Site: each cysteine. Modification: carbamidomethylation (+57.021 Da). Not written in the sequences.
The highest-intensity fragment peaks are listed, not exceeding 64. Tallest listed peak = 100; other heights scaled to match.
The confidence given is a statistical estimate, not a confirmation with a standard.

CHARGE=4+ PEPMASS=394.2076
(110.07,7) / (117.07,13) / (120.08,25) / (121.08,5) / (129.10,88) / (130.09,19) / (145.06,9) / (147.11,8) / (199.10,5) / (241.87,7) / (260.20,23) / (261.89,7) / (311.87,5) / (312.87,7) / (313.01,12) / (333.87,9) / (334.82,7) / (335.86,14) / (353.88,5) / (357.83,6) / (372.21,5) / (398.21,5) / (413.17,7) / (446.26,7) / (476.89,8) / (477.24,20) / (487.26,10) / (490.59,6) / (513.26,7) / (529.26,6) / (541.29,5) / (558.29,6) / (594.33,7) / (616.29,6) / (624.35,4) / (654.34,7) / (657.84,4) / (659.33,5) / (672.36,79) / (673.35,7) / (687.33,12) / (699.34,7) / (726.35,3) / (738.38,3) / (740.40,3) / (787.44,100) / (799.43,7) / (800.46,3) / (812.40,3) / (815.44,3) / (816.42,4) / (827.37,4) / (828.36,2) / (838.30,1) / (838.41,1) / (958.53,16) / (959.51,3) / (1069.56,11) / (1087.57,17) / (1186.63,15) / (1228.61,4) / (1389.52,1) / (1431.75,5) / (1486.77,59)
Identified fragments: 147.11 = y1 | 260.20 = y2 | 446.26 = y4 | 672.36 = y6 | 800.46 = y7 | 958.53 = y9 | 1087.57 = y10 | 1186.63 = y11 | 1486.77 = y14 | 145.06 = b2 | 487.26 = b5 | 616.29 = b6 | 129.10 = y1-H2O | 372.21 = y3-NH3 | 558.29 = y5-NH3 | 654.34 = y6-H2O | 1069.56 = y10-H2O | 117.07 = a2 | 413.17 = PEGE internal
Candidate: SGDKVESAKPEGEIK (0.99)
PTMs: none; Chemical formula: C66H112N18O26; Theoretical neutral mass: 1572.7995 Da; Share of listed intensity explained: 50%; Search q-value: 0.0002; Observed mass: 1572.801 Da

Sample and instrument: The sample was sourced from Cucumis melo var. momordica. The sample: material: phloem sap extracellular vesicles. The proteins had been digested by trypsin. Tandem mass spectra were obtained on TripleTOF 5600.